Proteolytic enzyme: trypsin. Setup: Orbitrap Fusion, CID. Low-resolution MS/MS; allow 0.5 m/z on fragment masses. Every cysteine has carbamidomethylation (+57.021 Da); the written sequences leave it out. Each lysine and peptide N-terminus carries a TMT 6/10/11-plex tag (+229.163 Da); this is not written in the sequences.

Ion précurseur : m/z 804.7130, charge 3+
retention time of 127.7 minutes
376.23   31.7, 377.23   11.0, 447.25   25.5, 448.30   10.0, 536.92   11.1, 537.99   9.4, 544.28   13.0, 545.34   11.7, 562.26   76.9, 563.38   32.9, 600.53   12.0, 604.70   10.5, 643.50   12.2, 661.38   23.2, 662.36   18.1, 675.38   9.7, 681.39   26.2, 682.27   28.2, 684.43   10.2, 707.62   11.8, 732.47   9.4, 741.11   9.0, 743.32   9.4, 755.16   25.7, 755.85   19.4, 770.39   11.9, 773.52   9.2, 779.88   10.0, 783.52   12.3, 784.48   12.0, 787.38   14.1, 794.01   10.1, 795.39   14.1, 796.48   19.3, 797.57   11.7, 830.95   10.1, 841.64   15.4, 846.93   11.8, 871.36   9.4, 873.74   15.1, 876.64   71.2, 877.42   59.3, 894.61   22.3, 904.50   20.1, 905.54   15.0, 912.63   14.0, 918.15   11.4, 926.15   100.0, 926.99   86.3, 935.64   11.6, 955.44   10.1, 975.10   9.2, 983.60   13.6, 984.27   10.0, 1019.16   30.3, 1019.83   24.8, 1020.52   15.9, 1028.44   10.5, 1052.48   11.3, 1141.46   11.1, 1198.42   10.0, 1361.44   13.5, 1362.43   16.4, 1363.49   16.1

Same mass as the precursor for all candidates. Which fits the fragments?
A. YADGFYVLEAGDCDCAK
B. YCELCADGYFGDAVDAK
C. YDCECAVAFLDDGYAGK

It is B, YCELCADGYFGDAVDAK. Ion matches (b and y): 6 for A, 12 for B and 5 for C.

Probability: 99%
Peak labels: 376.23 y1 +K | 447.25 y2 +A | 562.26 y3 +D | 661.38 y4 +V | 732.47 y5 +A | 904.50 y7 +GD | 682.27 b3 +YCE | 795.39 b4 +L | 955.44 b5 +C | 1141.46 b7 +AD | 1198.42 b8 +G | 1361.44 b9 +Y | 681.39 b9++ | 783.52 b11++ +FG | 876.64 b13++ +DA | 926.15 b14++ +V | 983.60 b15++ +D | 1019.16 b16++ +A | 544.28 y3-H2O | 377.23 y1 isotope | 448.30 y2 isotope | 563.38 y3 isotope | 905.54 y7 isotope